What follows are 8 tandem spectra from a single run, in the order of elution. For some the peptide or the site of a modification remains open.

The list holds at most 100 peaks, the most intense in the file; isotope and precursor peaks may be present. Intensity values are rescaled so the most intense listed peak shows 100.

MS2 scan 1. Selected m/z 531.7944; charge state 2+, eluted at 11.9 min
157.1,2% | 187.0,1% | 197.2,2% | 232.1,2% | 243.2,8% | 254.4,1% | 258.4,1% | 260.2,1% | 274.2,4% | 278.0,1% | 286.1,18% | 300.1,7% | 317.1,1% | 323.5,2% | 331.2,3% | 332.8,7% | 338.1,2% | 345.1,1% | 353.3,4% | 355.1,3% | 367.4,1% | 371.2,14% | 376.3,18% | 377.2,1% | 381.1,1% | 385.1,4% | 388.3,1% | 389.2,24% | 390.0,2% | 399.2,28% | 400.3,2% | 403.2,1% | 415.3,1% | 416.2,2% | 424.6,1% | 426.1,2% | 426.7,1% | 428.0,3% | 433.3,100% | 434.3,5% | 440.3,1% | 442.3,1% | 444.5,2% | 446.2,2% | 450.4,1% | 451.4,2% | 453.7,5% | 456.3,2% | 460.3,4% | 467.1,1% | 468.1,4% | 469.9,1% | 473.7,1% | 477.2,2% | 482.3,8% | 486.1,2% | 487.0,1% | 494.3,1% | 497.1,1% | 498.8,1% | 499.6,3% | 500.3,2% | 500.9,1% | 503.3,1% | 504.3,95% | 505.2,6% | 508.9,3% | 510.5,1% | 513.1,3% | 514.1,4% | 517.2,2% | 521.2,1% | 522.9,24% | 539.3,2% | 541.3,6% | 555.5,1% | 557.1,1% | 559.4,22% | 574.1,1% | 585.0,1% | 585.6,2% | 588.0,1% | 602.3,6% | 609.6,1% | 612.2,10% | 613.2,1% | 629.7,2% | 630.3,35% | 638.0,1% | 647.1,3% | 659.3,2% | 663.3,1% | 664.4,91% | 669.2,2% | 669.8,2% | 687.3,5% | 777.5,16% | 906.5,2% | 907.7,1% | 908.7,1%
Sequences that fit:
* VGELC(cam)AGK(tmt) - high
Fragment matches:
ion	m/z
b2	157.1
b3	286.1
y4^2	332.8
a4	371.2
y1	376.3
y1 M+1	377.2
y5^2	389.2
b4	399.2
b4 M+1	400.3
y2	433.3
y2 M+1	434.3
y7^2	482.3
y3	504.3
y3 M+1	505.2
precursor-H2O^2	522.9
b5-H2O	541.3
b5	559.4
a6	602.3
b6-H2O	612.2
b6-H2O M+1	613.2
b6	630.3
y4	664.4
b7	687.3
y5	777.5

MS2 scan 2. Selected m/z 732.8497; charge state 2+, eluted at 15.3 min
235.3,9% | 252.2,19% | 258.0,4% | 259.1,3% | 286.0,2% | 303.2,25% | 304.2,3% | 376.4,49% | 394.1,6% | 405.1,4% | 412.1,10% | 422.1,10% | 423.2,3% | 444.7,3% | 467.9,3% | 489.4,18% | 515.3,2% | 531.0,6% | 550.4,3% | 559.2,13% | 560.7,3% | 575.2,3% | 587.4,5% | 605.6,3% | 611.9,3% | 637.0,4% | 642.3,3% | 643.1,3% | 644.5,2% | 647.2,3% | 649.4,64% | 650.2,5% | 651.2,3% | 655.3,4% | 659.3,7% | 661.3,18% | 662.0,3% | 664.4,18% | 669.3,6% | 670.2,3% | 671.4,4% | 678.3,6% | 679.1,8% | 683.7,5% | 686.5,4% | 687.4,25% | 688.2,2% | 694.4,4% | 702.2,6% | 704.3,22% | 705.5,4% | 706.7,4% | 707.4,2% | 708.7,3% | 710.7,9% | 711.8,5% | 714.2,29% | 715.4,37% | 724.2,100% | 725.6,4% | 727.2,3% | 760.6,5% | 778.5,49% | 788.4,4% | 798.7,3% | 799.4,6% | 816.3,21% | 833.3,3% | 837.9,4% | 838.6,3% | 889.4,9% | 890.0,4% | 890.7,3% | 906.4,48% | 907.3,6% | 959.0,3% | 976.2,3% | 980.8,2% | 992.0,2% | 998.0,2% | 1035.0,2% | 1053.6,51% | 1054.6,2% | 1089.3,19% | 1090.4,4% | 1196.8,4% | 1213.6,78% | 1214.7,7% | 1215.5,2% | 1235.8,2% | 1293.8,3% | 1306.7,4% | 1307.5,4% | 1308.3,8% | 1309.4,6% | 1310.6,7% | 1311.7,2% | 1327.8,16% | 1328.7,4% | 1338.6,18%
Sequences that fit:
* HNC(cam)FQEC(cam)LK(tmt) - high
Fragment matches:
ion	m/z
b2-NH3	235.3
b2	252.2
y1	376.4
b3-H2O	394.1
b3	412.1
y2	489.4
b4	559.2
y3	649.4
y3 M+1	650.2
y8^2	664.4
b5-H2O	669.3
b5	687.4
b5 M+1	688.2
precursor-H2O^2	724.2
y4	778.5
b6	816.3
y5-NH3	889.4
y5	906.4
y5 M+1	907.3
b7	976.2
y6	1053.6
y6 M+1	1054.6
b8	1089.3
b8 M+1	1090.4
y7	1213.6
y7 M+1	1214.7
y8-NH3	1310.6
y8-NH3 M+1	1311.7
y8	1327.8
y8 M+1	1328.7

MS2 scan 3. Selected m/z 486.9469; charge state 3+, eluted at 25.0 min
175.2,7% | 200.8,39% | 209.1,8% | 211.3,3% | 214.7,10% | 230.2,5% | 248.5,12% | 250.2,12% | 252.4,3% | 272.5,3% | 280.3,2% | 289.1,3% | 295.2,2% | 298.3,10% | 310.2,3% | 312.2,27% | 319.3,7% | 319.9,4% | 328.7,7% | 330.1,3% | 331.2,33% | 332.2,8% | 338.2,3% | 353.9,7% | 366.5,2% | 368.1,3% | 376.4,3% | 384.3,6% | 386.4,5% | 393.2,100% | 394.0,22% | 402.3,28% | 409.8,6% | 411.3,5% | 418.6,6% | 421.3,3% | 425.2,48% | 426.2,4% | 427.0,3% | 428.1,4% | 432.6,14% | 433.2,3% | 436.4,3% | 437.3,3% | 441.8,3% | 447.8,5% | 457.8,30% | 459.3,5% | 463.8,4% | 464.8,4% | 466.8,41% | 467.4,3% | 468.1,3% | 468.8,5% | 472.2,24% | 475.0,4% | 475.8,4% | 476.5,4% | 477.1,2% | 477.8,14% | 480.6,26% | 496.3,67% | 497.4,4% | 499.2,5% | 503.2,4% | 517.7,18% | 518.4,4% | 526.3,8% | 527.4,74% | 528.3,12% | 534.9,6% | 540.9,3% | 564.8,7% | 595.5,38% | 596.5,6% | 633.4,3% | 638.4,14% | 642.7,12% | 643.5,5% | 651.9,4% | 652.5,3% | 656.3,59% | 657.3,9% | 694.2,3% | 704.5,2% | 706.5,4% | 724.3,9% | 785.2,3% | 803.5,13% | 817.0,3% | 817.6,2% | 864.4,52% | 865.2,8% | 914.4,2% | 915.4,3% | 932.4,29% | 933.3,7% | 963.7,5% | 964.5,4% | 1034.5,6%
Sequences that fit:
* (tmt)-TPVEPE(-h2o)VAIHR - medium
Fragment matches:
ion	m/z
y1	175.2
b2^2	214.7
y2-NH3	295.2
y5^2	298.3
y2	312.2
b1	331.2
y7-H2O^2	393.2
y7^2	402.3
y3	425.2
y3 M+1	426.2
b6^2	432.6
y8-H2O^2	457.8
y8^2	466.8
y4	496.3
y4 M+1	497.4
b8^2	517.7
b3	527.4
b3 M+1	528.3
y10^2	564.8
y5	595.5
y5 M+1	596.5
b4-H2O	638.4
b10^2	642.7
b4	656.3
b4 M+1	657.3
y7	803.5
b6	864.4
b6 M+1	865.2
y8	932.4
y8 M+1	933.3
b8	1034.5

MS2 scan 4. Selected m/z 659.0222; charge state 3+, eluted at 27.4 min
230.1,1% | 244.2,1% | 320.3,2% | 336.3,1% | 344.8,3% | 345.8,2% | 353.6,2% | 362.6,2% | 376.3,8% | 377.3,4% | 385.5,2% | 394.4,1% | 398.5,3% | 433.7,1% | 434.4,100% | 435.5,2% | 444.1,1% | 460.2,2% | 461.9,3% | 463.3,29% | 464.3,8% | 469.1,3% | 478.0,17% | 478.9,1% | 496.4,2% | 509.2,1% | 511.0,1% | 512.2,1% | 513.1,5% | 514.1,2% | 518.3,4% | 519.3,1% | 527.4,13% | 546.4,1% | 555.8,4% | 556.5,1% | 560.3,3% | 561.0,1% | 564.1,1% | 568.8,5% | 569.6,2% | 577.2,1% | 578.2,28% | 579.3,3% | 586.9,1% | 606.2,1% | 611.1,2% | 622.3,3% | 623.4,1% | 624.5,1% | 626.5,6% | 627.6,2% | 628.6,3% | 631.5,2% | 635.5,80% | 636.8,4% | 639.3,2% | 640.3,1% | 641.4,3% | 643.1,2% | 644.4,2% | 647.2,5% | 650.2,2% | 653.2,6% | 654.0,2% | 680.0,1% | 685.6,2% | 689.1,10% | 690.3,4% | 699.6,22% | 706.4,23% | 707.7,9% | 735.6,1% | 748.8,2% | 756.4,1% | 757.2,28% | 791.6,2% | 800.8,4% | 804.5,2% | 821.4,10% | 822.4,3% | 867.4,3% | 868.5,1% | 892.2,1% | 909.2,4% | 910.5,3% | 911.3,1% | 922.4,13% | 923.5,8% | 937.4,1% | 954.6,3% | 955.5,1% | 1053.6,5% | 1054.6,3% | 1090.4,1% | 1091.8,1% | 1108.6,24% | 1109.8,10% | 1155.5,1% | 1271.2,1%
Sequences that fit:
* (tmt)-RD(-h2o)GVLDSVTDQDSK(tmt) - medium
* (tmt)-RDGVLD(-h2o)SVTDQDSK(tmt) - very low
Fragment matches (top candidate):
ion	m/z
y1	376.3
b6^2	434.4
y6^2	461.9
y2	463.3
y2 M+1	464.3
b7^2	478.0
b8-H2O^2	518.3
b8^2	527.4
y3-H2O	560.3
b9-H2O^2	568.8
b9^2 or y3	578.2
b4-NH3	622.3
b4-NH3 M+1	623.4
b10-H2O^2	626.5
b10^2	635.5
b11^2	699.6
y4	706.4
b12^2	757.2
y5	821.4
y5 M+1	822.4
b6	867.4
b6 M+1	868.5
y6	922.4
y6 M+1	923.5
b7	954.6
b7 M+1	955.5
b8	1053.6
b8 M+1	1054.6
y8	1108.6
y8 M+1	1109.8

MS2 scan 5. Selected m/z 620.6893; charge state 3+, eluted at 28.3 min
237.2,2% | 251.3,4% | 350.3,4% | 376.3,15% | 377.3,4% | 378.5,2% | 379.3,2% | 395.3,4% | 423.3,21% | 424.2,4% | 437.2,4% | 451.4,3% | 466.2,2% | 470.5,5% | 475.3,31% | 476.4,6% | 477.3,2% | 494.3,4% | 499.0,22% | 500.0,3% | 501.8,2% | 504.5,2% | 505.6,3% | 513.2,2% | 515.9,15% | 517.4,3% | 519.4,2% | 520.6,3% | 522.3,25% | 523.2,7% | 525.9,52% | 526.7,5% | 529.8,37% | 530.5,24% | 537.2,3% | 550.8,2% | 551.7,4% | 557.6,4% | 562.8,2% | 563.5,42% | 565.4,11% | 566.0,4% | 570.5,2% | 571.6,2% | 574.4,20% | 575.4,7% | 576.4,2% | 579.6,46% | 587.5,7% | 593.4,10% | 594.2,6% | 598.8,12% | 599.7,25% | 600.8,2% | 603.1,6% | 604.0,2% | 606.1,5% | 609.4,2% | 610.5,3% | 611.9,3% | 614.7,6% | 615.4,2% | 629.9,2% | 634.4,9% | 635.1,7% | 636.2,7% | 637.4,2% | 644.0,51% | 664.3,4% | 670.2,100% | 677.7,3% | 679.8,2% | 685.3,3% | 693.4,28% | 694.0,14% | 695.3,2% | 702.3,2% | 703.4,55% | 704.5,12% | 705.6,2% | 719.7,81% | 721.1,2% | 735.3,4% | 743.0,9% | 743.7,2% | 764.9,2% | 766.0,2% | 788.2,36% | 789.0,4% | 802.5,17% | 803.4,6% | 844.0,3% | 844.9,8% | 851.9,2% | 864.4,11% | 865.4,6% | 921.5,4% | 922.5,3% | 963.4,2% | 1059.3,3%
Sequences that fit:
* TALHVAAAEGHVEVVK(tmt) - high
Fragment matches:
ion	m/z
y1	376.3
y1 M+1	377.3
b4	423.3
b4 M+1	424.2
y2	475.3
y2 M+1	476.4
y7^2	499.0
b5	522.3
b5 M+1	523.2
y13^3	525.9
b11^2	529.8
y8^2	563.5
a6	565.4
y3	574.4
b12^2	579.6
b6	593.4
y9^2	598.8
y10^2	634.4
b13^2	644.0
b7	664.3
y11^2	670.2
b14^2	693.4
y4	703.4
y4 M+1	704.5
y12^2	719.7
b8	735.3
b15^2	743.0
y13^2	788.2
y5	802.5
y5 M+1	803.4
b9	864.4
b9 M+1	865.4

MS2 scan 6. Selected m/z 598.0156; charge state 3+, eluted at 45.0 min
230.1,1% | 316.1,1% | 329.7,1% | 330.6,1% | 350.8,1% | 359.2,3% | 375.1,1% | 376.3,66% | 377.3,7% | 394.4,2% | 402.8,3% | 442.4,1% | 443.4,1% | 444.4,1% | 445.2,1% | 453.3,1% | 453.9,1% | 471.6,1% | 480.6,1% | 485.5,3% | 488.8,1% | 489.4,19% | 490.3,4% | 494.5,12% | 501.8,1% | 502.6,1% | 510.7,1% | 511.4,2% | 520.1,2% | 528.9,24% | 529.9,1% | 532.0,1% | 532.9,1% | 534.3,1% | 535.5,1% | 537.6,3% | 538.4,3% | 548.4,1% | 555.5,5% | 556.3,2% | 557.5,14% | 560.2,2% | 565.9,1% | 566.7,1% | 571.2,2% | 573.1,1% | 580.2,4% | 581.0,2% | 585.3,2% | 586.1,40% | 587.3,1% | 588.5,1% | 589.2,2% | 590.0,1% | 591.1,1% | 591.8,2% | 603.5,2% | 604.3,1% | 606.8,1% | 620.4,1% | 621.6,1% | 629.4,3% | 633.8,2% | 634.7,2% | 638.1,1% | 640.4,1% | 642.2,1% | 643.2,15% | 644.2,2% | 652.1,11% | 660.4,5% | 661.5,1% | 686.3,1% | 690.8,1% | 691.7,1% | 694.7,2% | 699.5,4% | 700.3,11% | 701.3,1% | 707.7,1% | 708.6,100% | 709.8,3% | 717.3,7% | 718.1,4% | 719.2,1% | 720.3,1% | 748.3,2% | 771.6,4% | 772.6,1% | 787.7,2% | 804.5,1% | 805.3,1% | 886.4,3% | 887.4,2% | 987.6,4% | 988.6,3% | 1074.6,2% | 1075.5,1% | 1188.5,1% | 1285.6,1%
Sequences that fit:
* (tmt)-VLLSEDTSGGNIK(tmt) picked at isotope +1 - high
Fragment matches:
ion	m/z
y1	376.3
y1 M+1	377.3
y6^2	402.8
b7-H2O^2	485.5
y2	489.4
y2 M+1	490.3
b7^2	494.5
b8-H2O^2	528.9
b3	555.5
b3 M+1	556.3
b9-H2O^2	557.5
b10-H2O^2	586.1
y3	603.5
y3 M+1	604.3
b11^2	652.1
y4	660.4
y4 M+1	661.5
y5-NH3 or b12-NH3^2	700.3
b12^2	708.6
b5	771.6
b5 M+1	772.6
b6	886.4
b6 M+1	887.4
b7	987.6
b7 M+1	988.6

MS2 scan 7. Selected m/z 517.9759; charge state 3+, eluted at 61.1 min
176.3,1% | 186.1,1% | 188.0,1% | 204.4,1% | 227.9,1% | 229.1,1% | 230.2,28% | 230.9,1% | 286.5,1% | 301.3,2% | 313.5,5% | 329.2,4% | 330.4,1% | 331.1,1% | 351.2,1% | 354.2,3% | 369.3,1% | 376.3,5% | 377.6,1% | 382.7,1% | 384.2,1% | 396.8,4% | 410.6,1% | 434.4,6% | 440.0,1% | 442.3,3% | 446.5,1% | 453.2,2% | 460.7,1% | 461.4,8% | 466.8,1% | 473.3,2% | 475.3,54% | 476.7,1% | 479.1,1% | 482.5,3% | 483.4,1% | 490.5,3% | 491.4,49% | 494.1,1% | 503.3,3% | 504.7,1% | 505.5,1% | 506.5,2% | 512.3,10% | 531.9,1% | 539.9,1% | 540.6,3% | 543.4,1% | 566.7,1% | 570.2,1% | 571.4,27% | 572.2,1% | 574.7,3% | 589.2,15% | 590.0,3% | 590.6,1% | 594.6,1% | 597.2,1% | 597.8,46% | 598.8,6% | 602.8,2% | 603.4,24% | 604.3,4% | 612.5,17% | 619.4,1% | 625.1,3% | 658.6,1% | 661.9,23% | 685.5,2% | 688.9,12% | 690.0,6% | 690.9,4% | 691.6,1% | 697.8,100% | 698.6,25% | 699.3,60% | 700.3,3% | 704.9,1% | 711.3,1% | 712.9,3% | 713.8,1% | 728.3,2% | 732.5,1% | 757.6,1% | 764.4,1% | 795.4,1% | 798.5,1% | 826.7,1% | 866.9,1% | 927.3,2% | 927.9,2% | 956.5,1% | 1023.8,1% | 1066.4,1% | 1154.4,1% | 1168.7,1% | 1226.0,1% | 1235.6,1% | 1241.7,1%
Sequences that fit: unknown

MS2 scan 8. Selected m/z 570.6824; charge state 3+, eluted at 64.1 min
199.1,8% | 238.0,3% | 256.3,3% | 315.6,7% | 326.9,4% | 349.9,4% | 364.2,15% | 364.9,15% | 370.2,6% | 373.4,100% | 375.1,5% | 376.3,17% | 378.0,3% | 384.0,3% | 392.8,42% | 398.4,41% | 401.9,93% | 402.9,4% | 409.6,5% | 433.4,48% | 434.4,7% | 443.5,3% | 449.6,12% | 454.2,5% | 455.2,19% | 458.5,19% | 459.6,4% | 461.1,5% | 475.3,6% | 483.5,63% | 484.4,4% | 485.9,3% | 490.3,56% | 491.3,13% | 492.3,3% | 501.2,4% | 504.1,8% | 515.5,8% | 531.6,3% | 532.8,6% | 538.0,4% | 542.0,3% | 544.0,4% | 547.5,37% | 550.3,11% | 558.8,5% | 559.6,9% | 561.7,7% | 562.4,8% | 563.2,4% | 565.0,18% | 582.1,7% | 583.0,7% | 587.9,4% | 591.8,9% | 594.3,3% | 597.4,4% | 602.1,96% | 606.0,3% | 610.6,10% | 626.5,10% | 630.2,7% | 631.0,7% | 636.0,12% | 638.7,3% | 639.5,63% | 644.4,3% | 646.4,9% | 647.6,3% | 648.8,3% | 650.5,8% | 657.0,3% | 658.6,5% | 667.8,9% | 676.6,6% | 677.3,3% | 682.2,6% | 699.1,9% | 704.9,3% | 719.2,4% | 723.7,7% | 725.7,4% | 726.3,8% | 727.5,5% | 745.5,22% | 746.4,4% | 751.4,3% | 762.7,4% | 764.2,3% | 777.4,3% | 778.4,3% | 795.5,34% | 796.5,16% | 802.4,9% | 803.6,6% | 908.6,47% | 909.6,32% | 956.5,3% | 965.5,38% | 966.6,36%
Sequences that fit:
* (tmt)-PGLNAILGPTGGGK(tmt) - high
Fragment matches:
ion	m/z
y6^2	373.4
y1	376.3
y7^2	401.9
y2	433.4
y2 M+1	434.4
b7^2	455.2
y8^2	458.5
b8^2	483.5
y3	490.3
y3 M+1	491.3
y4	547.5
y10^2	550.3
precursor-H2O^3	565.0
b4-NH3	594.3
b11-H2O^2	602.1
b12^2	639.5
b13^2	667.8
y6	745.5
y6 M+1	746.4
b6	795.5
b6 M+1	796.5
y7	802.4
b7	908.6
b7 M+1	909.6
b8	965.5

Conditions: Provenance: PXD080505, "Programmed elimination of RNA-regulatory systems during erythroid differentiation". Organisms in this study: Homo sapiens and Mus musculus. Sorted reticulocytes lysed in urea, reduced/alkylated, chloroform-methanol precipitated, Trypsin/LysC digested, TMT labeled, pooled, basic pH reversed-phase fractionated (12 fractions), nanoLC on Accucore C18, Orbitrap Lumos/Ascend with FAIMS in SPS-MS3 mode. Recorded for this sample: material: sorted blood reticulocytes; method: TMT multiplexed, SPS-MS3 with FAIMS; fraction: BPRP fraction 08. Digestion: trypsin. The technique used to fragment the peptides was CID. Low-resolution MS/MS; allow 0.5 m/z on fragment masses.